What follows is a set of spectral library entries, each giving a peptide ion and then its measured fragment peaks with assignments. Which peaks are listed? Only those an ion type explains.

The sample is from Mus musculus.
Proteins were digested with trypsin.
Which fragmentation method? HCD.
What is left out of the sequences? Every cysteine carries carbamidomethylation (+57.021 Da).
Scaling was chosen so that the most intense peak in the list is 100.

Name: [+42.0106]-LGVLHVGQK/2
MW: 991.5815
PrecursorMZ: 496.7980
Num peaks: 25
72.081 26 imm(V)
84.045 18 imm(Q-NH3)
84.081 22 imm(K-NH3)
86.097 100 imm(L/I)
101.071 12 imm(Q)
110.072 30 imm(H)
128.107 49 a1
129.102 51 y1-H2O
130.086 21 y1-NH3
147.113 36 y1
185.128 10 a2
195.113 25 b2-H2O
213.123 38 b2
284.197 11 a3
294.183 9 b3-H2O
312.192 9 b3
332.192 13 y3
341.207 7 y6 2+
419.249 7 y8 2+
431.262 12 y4
487.795 19 p-H2O 2+
568.321 18 y5
681.407 14 y6
780.469 6 y7
837.500 10 y8
Estimated confidence: probable